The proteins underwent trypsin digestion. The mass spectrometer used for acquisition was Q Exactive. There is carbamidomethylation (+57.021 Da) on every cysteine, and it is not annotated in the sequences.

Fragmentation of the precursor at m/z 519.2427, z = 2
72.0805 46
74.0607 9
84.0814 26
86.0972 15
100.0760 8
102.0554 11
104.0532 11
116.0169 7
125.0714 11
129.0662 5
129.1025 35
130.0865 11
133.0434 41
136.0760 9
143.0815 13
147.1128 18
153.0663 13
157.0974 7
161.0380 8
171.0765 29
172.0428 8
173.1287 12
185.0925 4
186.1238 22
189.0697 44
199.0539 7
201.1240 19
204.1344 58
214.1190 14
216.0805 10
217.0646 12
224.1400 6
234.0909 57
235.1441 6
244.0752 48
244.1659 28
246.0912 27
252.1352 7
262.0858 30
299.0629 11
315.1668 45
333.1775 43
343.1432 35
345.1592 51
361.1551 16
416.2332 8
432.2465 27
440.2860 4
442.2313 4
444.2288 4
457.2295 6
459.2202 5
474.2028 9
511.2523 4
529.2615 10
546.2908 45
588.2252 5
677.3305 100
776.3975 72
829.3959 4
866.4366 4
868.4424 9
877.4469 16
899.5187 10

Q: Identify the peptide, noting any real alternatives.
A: CTVMNVEGK (firm, 99%)

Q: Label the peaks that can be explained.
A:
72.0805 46 imm(V)
74.0607 9 imm(T)
84.0814 26 imm(K-NH3)
86.0972 15 ?
100.0760 8 ?
102.0554 11 imm(E)
104.0532 11 imm(M)
116.0169 7 ?
125.0714 11 ?
129.0662 5 ?
129.1025 35 y1-H2O+
130.0865 11 y1-NH3+
133.0434 41 a1+
136.0760 9 ?
143.0815 13 ?
147.1128 18 y1+
153.0663 13 ?
157.0974 7 ?
161.0380 8 ?
171.0765 29 ?
172.0428 8 ?
173.1287 12 internal-TV-CO
185.0925 4 ?
186.1238 22 y2-H2O+
189.0697 44 ?
199.0539 7 ?
201.1240 19 internal-TV
204.1344 58 y2+
214.1190 14 internal-NV
216.0805 10 ?
217.0646 12 ?
224.1400 6 ?
234.0909 57 a2+
235.1441 6 ?
244.0752 48 b2-H2O+
244.1659 28 ?
246.0912 27 internal-MN
252.1352 7 ?
262.0858 30 b2+
299.0629 11 ?
315.1668 45 y3-H2O+
333.1775 43 y3+
343.1432 35 b3-H2O+
345.1592 51 internal-VMN
361.1551 16 b3+
416.2332 8 ?
432.2465 27 y4+
440.2860 4 ?
442.2313 4 ?
444.2288 4 internal-VMNV
457.2295 6 ?
459.2202 5 ?
474.2028 9 internal-MNVE
511.2523 4 ?
529.2615 10 y5-NH3+
546.2908 45 y5+
588.2252 5 b5-H2O+
677.3305 100 y6+
776.3975 72 y7+
829.3959 4 ?
866.4366 4 ?
868.4424 9 ?
877.4469 16 y8+
899.5187 10 ?

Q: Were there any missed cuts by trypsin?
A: None were missed.